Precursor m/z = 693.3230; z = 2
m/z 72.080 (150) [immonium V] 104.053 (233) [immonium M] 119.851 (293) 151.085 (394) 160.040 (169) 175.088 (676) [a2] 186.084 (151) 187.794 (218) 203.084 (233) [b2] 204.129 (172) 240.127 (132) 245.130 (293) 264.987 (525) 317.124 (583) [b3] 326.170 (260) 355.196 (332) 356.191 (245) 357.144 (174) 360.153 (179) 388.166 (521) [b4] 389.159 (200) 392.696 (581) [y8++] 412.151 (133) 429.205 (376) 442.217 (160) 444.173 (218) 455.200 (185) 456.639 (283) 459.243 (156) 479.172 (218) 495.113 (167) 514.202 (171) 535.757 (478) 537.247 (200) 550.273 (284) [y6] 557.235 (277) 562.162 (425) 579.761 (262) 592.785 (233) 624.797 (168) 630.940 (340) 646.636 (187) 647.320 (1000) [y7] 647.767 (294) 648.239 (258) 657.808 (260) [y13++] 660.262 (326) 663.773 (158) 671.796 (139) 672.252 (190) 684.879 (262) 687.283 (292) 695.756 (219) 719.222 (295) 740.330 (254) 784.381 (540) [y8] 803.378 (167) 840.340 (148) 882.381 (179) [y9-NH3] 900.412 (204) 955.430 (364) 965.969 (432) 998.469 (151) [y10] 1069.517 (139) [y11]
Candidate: AMNAVDHPFGGGGR - very strong
Modifications: none; Elemental formula: C58H88N20O18S; Share of listed intensity explained: 31%; Cleavages seen: 7 of 13; From protein: Large ribosomal subunit protein uL2 (rpl2P, I3R7Q6); Location: 193-206; Precursor neutral mass: 1384.631 Da; Cleavage: one end was not made by the enzyme; Order taken from the database: V5-D6, F9-R14

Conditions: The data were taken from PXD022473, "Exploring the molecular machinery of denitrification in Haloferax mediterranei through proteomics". The analysed material came from Haloferax mediterranei ATCC 33500. Recorded for this sample: strain: R-4 (ATCC 33500); material: membrane fraction (detergent micelles); genotype: wild type; treatment: anaerobic with 50 mM nitrate (denitrifying); time: 6 days anaerobic incubation; medium: 20% salt water with 0.5% yeast extract; extract: Triton X-100 solubilised membrane proteins; method: reversed-phase peptide LC, positive ESI QTOF, Auto MS/MS. The protease here was trypsin. The spectra were recorded with CID fragmentation.